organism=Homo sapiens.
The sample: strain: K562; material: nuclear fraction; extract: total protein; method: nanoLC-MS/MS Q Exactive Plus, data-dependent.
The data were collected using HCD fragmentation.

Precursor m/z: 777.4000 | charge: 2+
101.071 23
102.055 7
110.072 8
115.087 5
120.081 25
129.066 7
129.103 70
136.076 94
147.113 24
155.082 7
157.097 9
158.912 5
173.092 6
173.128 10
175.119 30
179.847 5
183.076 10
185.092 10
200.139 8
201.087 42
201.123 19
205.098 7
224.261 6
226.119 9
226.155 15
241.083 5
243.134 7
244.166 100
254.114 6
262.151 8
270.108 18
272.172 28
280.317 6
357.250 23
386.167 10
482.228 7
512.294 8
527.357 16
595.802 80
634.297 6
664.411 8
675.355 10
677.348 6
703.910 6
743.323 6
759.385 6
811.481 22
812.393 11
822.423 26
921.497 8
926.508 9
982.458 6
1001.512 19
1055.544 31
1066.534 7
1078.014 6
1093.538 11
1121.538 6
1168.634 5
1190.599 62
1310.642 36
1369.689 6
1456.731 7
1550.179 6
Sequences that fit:
1. PSSNIEDFHGLLPK (confidence 0.99)
Modifications: none
Chemical formula: C70H108N18O22
Precursor error: -2.0 ppm
Intensity explained: 41%
Backbone bonds with an ion: 11 of 13
From protein: Matrin-3 (MATR3, P43243)
Location: 274-287
Observed mass: 1552.785 Da
Assigned peaks: 244.166 y_2, 129.103 y_1-H2O, 1310.642 b_12, 1055.544 y_9, 120.081 Imm-F, 147.113 y_1, 357.250 y_3, 811.481 y_7, 527.357 y_5, 226.155 y_2-H2O, 386.167 b_4, 185.092 b_2, 157.097 a_2, 926.508 y_8, 664.411 y_6, 110.072 Imm-H, 102.055 Imm-E, 1456.731 y_13, 482.228 b_5-NH3, 743.323 b_7, 254.114 b_3-H2O, 1168.634 y_10